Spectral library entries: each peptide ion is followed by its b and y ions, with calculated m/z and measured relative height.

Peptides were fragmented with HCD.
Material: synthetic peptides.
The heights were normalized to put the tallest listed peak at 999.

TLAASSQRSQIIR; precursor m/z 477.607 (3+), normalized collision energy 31
(608.841, 999) (y11²⁺)
(573.323, 190) (y10²⁺)
(215.139, 90) (b2)
(537.804, 80) (y9²⁺)
(175.119, 60) (y1)
(665.383, 60) (y12²⁺)
(286.176, 20) (b3)
(494.288, 20) (y8²⁺)
(616.378, 10) (y5)

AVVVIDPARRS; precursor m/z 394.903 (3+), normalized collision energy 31
(293.675, 999) (y5²⁺)
(506.799, 669) (y9²⁺)
(457.264, 350) (y8²⁺)
(171.113, 210) (b2)
(106.050, 190) (y1)
(556.333, 180) (y10²⁺)
(407.730, 170) (y7²⁺)
(262.151, 140) (y2)
(814.453, 140) (y7)
(701.369, 120) (y6)
(418.252, 100) (y3)
(489.289, 90) (y4)
(586.342, 80) (y5)
(913.521, 60) (y8)
(270.181, 30) (b3)
(351.188, 30) (y6²⁺)
(1012.590, 30) (y9)

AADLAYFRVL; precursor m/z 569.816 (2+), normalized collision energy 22
(697.403, 999) (y5)
(768.440, 959) (y6)
(258.108, 549) (b3)
(442.230, 440) (b5)
(534.340, 410) (y4)
(371.193, 360) (b4)
(996.551, 200) (y8)
(454.735, 160) (b8²⁺)
(143.081, 140) (b2)
(881.524, 140) (y7)
(908.462, 140) (b8)
(605.293, 130) (b6)
(387.271, 120) (y3)
(441.266, 110) (y7²⁺)
(231.170, 100) (y2)
(504.269, 100) (b9²⁺)
(1007.531, 100) (b9)
(132.102, 90) (y1)
(498.779, 60) (y8²⁺)
(752.361, 40) (b7)

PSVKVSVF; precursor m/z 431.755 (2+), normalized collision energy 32
(166.086, 999) (y1)
(185.092, 250) (b2)
(598.356, 190) (b6)
(412.255, 180) (b4)
(765.451, 150) (y7)
(579.350, 140) (y5)
(284.160, 120) (b3)
(511.324, 120) (b5)
(256.166, 90) (b5²⁺)
(697.424, 90) (b7)
(265.155, 80) (y2)
(678.419, 80) (y6)
(299.682, 50) (b6²⁺)
(349.216, 40) (b7²⁺)
(451.255, 20) (y4)

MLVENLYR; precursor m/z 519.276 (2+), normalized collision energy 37
(793.420, 999) (y6)
(694.352, 569) (y5)
(245.132, 320) (b2)
(175.119, 310) (y1)
(565.309, 310) (y4)
(906.504, 270) (y7)
(338.182, 170) (y2)
(451.266, 60) (y3)
(473.243, 10) (b4)

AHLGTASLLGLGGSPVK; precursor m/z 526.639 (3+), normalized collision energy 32
(714.414, 999) (y8)
(544.309, 829) (y6)
(751.410, 360) (b8)
(638.326, 310) (b7)
(343.234, 300) (y3)
(921.515, 250) (b10)
(657.393, 210) (y7)
(827.499, 170) (y9)
(551.294, 130) (b6)
(487.287, 110) (y5)
(147.113, 80) (y1)
(209.103, 80) (b2)
(322.187, 80) (b3)
(430.266, 60) (y4)
(480.257, 50) (b5)
(864.494, 50) (b9)
(329.200, 30) (y7²⁺)
(376.208, 20) (b8²⁺)
(379.209, 20) (b4)
(246.181, 10) (y2)
(319.666, 10) (b7²⁺)
(414.253, 10) (y9²⁺)
(716.401, 10) (b16²⁺)

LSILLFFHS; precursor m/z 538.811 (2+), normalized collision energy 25
(650.330, 999) (y5)
(763.414, 959) (y6)
(201.123, 679) (b2)
(876.498, 539) (y7)
(537.246, 529) (y4)
(243.109, 500) (y2)
(106.050, 430) (y1)
(963.530, 390) (y8)
(427.292, 330) (b4)
(314.207, 250) (b3)
(390.177, 170) (y3)
(482.269, 160) (y8²⁺)
(486.289, 140) (b8²⁺)

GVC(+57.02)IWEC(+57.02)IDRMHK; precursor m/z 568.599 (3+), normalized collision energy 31
(637.792, 999) (y9²⁺)
(774.349, 899) (y11²⁺)
(694.334, 380) (y10²⁺)
(317.128, 310) (b3)
(157.097, 240) (b2)
(147.113, 220) (y1)
(544.752, 180) (y8²⁺)
(959.455, 110) (y7)
(1088.498, 100) (y8)
(571.313, 90) (y4)
(710.812, 90) (b11²⁺)
(480.231, 80) (y7²⁺)
(686.340, 80) (y5)
(1274.577, 80) (y9)
(284.172, 70) (y2)
(799.424, 50) (y6)
(415.212, 20) (y3)